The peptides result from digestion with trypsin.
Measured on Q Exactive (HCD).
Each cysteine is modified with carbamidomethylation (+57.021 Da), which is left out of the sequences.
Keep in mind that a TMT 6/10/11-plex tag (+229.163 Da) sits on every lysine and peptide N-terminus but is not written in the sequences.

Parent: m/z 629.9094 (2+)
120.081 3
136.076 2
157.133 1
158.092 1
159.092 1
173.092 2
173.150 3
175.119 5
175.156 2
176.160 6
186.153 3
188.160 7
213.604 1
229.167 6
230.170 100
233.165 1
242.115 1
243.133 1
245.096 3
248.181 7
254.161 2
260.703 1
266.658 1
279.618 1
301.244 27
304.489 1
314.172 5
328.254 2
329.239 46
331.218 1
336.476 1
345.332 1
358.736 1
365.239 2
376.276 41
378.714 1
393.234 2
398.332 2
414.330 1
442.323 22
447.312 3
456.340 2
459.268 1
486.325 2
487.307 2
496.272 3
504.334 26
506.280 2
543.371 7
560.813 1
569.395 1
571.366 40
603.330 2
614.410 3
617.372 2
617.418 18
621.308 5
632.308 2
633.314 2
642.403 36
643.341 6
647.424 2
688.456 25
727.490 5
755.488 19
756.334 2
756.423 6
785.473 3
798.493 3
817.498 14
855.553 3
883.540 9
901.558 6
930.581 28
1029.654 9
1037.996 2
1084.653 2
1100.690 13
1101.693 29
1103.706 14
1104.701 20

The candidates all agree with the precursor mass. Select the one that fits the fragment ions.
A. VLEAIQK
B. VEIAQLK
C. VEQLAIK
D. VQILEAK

Candidate A, VLEAIQK. The matched b and y ions number 12 for A, 8 for B, 4 for C and 5 for D.

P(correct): 0.99
Peak annotations: 230.170 = cleaved tag, 329.239 = b1, 376.276 = y1, 571.366 = b3, 642.403 = b4, 930.581 = y6, 301.244 = a1, 504.334 = y2, 688.456 = y4, 442.323 = b2, 755.488 = b5, 617.418 = y3, 817.498 = y5, 883.540 = b6, 543.371 = a3, 727.490 = a5, 314.172 = LEA internal, 614.410 = a4, 855.553 = a6, 486.325 = y2-H2O, 487.307 = y2-NH3, 414.330 = a2, 243.133 = LE internal